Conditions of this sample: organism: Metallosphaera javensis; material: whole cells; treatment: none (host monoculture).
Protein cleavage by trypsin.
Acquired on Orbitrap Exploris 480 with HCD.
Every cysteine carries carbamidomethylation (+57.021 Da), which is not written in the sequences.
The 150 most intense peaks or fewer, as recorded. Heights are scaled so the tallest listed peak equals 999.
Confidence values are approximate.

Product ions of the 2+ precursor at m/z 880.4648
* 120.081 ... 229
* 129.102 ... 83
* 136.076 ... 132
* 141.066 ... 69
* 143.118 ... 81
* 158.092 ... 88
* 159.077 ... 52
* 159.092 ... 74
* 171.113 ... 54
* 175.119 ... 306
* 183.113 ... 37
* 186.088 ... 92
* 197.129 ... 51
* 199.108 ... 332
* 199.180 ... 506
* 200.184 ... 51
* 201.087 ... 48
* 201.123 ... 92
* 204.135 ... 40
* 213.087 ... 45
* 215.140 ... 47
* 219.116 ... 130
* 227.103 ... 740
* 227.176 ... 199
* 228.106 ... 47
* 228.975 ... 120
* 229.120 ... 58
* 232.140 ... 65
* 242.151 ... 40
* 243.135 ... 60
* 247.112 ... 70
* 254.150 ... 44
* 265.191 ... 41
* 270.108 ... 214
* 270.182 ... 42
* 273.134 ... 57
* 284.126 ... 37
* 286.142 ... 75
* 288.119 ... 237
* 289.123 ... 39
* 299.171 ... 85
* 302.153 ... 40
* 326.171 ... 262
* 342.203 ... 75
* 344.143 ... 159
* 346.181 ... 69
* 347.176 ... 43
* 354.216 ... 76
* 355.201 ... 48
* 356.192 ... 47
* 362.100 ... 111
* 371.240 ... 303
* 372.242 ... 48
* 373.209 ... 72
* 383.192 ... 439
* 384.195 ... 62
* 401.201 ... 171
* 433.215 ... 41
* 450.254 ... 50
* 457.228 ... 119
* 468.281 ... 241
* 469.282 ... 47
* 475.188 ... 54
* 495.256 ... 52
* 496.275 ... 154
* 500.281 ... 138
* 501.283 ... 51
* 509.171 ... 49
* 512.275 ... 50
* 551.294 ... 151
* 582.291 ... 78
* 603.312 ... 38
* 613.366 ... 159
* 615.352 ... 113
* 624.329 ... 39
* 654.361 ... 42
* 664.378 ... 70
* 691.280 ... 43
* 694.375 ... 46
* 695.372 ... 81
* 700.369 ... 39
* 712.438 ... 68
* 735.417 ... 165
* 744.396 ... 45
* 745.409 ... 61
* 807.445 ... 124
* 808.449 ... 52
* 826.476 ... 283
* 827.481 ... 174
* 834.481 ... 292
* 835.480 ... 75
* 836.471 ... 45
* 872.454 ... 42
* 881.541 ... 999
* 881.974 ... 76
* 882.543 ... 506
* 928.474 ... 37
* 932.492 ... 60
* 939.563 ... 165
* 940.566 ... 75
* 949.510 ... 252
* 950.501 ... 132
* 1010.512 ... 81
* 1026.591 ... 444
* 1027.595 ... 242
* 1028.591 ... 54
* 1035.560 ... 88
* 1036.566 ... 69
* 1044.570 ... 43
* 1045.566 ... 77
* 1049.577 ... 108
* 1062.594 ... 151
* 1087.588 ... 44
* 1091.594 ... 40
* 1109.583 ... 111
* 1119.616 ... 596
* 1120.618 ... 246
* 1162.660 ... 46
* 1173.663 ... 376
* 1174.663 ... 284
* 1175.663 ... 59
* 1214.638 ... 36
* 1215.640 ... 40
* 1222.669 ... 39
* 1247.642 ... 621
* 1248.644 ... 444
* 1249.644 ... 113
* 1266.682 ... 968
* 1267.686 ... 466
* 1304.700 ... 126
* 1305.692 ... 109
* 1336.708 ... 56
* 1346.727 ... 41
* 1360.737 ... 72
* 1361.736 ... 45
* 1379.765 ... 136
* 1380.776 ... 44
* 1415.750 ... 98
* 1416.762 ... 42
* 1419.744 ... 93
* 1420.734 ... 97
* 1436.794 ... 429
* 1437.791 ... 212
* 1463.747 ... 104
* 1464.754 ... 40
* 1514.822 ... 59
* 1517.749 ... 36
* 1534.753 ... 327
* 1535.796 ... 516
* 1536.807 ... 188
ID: M(ox)VVSLEDLLAQADALR [0.90]
Molecular formula: C75H130N20O26S
Monoisotopic mass: 1758.9186 Da
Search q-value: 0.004
Neutral mass: 1758.915 Da
Residues the ladder does not order: M1-V2, E6-L9, A12-L15
Peak labels: 175.119 is y1, 744.396 is y7, 1214.638 is y11, 247.112 is b2, 346.181 is b3, 433.215 is b4, 1087.588 is b10, 1215.640 is b11, 158.092 is y1-NH3, 183.113 is b2-CH4SO, 1222.669 is b12-CH4SO, 219.116 is a2